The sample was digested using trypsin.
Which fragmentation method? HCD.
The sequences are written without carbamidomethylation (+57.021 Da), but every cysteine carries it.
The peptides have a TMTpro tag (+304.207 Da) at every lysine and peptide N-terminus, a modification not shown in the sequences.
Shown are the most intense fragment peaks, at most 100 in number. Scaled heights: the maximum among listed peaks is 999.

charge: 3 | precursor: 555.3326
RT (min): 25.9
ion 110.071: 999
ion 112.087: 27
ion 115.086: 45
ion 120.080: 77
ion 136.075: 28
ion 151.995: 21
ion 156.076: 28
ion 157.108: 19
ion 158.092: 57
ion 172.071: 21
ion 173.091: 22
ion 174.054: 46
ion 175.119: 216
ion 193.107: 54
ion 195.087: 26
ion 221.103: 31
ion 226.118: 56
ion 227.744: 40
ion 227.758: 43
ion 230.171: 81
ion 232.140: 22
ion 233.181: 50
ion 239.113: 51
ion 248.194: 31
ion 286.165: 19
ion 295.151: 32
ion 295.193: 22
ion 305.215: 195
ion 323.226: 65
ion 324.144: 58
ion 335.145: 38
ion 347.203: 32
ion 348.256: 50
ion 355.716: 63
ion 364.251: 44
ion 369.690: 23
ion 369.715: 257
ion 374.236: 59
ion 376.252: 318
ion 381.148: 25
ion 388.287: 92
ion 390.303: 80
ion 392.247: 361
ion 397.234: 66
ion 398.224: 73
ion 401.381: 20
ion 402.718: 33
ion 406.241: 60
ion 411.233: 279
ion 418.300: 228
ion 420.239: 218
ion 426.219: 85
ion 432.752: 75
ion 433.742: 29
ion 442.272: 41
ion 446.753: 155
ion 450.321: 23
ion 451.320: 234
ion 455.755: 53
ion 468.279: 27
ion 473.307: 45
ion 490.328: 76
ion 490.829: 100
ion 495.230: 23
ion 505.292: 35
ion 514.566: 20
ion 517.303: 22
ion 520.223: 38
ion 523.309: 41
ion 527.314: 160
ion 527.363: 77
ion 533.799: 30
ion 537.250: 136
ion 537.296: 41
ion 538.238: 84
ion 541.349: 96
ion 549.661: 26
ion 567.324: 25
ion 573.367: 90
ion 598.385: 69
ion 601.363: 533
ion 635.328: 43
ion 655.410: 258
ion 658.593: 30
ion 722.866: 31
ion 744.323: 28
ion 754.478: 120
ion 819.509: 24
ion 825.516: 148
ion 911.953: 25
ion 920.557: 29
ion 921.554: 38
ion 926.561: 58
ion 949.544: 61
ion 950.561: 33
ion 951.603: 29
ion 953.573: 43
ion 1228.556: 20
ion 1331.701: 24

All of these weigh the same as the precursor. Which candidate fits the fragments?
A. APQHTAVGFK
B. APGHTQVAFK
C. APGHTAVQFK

Option: A; peptide: APQHTAVGFK. Match counts for b and y ions: 14 for A, 5 for B and 7 for C.

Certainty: 0.99
Matched peaks: 110.071 is imm H; 120.080 is imm F; 173.091 is internal TA; 221.103 is internal HT-H2O; 226.118 is internal PQ; 239.113 is internal HT; 305.215 is intact tag; 348.256 is a1; 369.715 is b4(2+); 376.252 is b1; 411.233 is b5-H2O(2+); 420.239 is b5(2+); 446.753 is b6-H2O(2+); 451.320 is y1; 455.755 is b6(2+); 473.307 is b2; 505.292 is b7(2+); 523.309 is y7-H2O(2+); 533.799 is b8(2+); 549.661 is prec-NH3(3+); 573.367 is a3; 598.385 is y2; 601.363 is b3; 655.410 is y3; 754.478 is y4; 825.516 is y5; 926.561 is y6